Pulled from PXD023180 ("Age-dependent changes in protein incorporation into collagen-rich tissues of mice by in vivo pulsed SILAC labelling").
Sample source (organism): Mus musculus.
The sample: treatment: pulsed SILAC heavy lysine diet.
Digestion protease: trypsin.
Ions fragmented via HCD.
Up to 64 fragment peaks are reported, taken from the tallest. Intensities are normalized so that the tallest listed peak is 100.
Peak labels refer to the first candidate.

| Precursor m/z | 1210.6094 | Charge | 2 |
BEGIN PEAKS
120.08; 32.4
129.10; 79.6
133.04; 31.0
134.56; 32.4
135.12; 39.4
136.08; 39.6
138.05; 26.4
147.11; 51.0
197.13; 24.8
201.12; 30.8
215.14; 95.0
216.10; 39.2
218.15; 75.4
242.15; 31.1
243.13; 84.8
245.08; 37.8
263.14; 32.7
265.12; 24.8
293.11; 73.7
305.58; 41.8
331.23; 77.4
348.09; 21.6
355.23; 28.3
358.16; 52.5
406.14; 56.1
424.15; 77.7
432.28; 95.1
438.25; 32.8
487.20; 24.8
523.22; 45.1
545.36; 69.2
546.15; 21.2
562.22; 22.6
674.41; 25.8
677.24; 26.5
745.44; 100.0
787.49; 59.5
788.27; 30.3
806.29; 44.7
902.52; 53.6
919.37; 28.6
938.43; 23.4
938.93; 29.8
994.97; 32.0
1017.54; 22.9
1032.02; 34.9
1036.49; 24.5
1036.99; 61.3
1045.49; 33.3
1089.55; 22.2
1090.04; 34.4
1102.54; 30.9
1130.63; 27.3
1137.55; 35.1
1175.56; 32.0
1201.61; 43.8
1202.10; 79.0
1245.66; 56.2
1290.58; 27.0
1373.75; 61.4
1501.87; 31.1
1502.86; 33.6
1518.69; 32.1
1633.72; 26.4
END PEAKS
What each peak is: y(1) +K at 147.11 | y(2) +A at 218.15 | y(3) +L at 331.23 | y(4) +T at 432.28 | y(5) +L at 545.36 | y(6) +E at 674.41 | y(7) +L at 787.49 | y(8) +D at 902.52 | y(9) +D at 1017.54 | y(10) +I at 1130.63 | y(11) +D at 1245.66 | y(12) +K at 1373.75 | y(18)^2 at 1032.02 | y(19)^2 +D at 1089.55 | b(2) +LE at 243.13 | b(3) +D at 358.16 | b(4) +E at 487.20 | b(6) +CS at 677.24 | b(7) +E at 806.29 | b(8) +L at 919.37 | b(10) +KK at 1175.56 | b(11) +D at 1290.58 | b(13) +ID at 1518.69 | b(14) +D at 1633.72 | b(16)^2 +LE at 938.43 | b(17)^2 +L at 994.97 | b(18)^2 +T at 1045.49 | b(20)^2 +LA at 1137.55 | y(1)-18 at 129.10 | y(2)-17 at 201.12 | b(7)-18 at 788.27 | b(18)-18^2 at 1036.49 | b(18)-17^2 at 1036.99 | a(2) at 215.14 | p-18^2 at 1201.61 | internal ED at 245.08 | internal DEC at 348.09 | b(16)^2 isotope at 938.93 | y(19)^2 isotope at 1090.04 | p-18^2 isotope at 1202.10
Peptide call: LEDECSELKKDIDDLELTLAK
Match confidence: near certain, 99%
Chemical formula: C103H174N24O40S
Explained intensity: 66%
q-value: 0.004
Observed mass: 2419.204 Da